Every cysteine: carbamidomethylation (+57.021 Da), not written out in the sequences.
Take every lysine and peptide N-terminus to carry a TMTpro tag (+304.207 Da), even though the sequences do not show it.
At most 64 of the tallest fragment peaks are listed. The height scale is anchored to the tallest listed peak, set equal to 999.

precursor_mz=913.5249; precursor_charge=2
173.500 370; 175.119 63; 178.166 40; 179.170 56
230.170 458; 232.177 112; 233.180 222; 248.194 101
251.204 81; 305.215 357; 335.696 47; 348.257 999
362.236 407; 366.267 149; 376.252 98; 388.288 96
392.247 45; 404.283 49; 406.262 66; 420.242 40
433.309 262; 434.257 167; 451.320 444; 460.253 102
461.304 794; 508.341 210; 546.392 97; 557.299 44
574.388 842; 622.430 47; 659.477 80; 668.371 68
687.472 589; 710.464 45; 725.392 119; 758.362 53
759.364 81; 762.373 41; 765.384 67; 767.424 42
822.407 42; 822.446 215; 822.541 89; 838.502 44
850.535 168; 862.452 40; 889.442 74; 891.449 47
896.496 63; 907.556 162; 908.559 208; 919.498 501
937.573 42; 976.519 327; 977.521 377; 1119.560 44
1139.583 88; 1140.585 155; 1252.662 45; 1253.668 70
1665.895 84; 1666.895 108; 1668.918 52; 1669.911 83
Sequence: GVLLYGPPGCGK
Estimated probability: 0.99
Close rivals: nothing close
Modifications: only the fixed ones
Chemical formula: C71[13C]14H138N16[15N]4O21S
Monoisotopic mass: 1825.0417 Da
Intensity explained: 57%
Bond coverage: 11 of 11
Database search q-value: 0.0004
Protein match: Outer mitochondrial transmembrane helix translocase (Atad1, Q505J9)
Explained peaks:
- y1, 451.320
- y2, 508.341
- y3, 668.371
- y4, 725.392
- y5, 822.446
- y6, 919.498
- y6^2, 460.253
- y7, 976.519
- y8, 1139.583
- y9, 1252.662
- b1, 362.236
- b2, 461.304
- b3, 574.388
- b4, 687.472
- b5, 850.535
- b6, 907.556
- a2, 433.309
- a3, 546.392
- a4, 659.477
- a5, 822.541
- cleaved tag, 305.215
- y7 isotope, 977.521

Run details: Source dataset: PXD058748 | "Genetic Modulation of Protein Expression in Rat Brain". Species of origin: Rattus norvegicus. Proteolysis was carried out with trypsin. For these measurements the instrument was Orbitrap Fusion and fragmentation was done by HCD.